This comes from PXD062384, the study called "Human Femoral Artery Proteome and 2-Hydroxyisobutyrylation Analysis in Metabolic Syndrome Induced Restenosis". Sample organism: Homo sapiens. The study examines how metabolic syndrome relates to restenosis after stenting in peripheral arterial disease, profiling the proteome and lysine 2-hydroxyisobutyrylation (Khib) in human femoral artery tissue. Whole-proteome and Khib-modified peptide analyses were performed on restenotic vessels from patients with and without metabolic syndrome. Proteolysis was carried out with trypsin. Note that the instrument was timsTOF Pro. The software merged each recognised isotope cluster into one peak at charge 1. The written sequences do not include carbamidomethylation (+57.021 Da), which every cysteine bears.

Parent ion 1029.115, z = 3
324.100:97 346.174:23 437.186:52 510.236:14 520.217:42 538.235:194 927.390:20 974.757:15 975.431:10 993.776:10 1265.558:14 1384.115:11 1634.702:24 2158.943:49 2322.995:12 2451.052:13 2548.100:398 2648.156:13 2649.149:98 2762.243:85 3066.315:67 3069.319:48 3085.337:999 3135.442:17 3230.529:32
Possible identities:
#1 YCLTPEYPELGEPAHNHHAHN[+0.9840]YYNSA, 0.20
#2 YCLTPEYPELGEPAHN[+0.9840]HHAHNYYNSA, 0.15
#3 YCLTPEYPELGEPAHNHHAHNYYN[+0.9840]SA, 0.15
Explained peaks, taking the likeliest candidate:
324.100,b2
437.186,b3
510.236,a4
520.217,b4-H2O
538.235,b4
927.390,b7
974.757,y25^3
1265.558,y22-H2O^2
2158.943,y19
2451.052,y21
2548.100,y22
2649.149,y23
2762.243,y24
3085.337,p